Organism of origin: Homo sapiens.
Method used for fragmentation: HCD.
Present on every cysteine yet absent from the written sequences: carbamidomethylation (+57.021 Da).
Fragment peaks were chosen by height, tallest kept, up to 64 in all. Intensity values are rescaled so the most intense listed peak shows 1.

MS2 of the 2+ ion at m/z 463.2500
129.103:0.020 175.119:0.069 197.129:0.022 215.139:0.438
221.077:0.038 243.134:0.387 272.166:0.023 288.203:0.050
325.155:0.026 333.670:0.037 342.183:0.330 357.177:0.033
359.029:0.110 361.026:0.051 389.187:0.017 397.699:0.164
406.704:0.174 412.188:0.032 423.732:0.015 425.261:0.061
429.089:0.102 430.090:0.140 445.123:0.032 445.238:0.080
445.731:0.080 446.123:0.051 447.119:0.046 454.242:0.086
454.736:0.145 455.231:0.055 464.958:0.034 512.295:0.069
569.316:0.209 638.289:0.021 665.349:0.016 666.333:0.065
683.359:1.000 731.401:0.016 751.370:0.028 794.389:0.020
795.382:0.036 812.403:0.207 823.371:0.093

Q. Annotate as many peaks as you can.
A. 175.119 [y1 +R]; 288.203 [y2 +I]; 425.261 [y3 +H]; 512.295 [y4 +S]; 569.316 [y5 +G]; 683.359 [y6 +N]; 342.183 [y6^2]; 812.403 [y7 +E]; 406.704 [y7^2]; 243.134 [b2 +LE]; 357.177 [b3 +N]; 638.289 [b6 +GSH]; 751.370 [b7 +I]; 665.349 [y6-H2O]; 666.333 [y6-NH3]; 333.670 [y6-NH3^2]; 794.389 [y7-H2O]; 795.382 [y7-NH3]; 397.699 [y7-H2O^2]; 215.139 [a2]; 454.242 [parent-H2O^2]; 454.736 [parent-NH3^2]

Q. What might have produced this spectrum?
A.
#1 LENGSHIR	good

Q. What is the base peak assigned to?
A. The ion y6 gives the peak at m/z 683.359; it corresponds to the last 6 residues (NGSHIR), charge 1+.

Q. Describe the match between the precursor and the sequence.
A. That is an error of +8.3 ppm, since the calculated m/z is 463.2461.